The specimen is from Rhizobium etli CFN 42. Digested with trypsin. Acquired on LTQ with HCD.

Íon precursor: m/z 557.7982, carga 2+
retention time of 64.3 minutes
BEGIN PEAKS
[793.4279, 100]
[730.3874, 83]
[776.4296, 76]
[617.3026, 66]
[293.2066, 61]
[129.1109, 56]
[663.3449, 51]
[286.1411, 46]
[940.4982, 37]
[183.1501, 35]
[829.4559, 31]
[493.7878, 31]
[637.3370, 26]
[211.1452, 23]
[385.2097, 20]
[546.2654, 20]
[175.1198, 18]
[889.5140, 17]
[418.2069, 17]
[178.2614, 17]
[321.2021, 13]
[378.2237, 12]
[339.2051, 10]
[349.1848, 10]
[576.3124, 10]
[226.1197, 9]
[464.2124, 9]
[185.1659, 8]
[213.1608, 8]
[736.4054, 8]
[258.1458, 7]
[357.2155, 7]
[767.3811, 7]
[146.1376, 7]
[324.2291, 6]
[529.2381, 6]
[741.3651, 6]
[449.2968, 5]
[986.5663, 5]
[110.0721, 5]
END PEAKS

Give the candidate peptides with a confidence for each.
GDIVLAQGADR (0.99)

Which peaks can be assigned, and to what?
y7	730.3874
y6	617.3026
b3	286.1411
y8	829.4559
b4	385.2097
y5	546.2654
y1	175.1198
y4	418.2069
b8-H2O	736.4054
a3	258.1458
a4	357.2155
y5-NH3	529.2381
Probably co-isolated: GAPIISSNVTR/2 at m/z 557.82, with b3 226.1197, b4 339.2051, y5 576.3124, y6 663.3449, y7 776.4296, y8 889.5140, y9 986.5663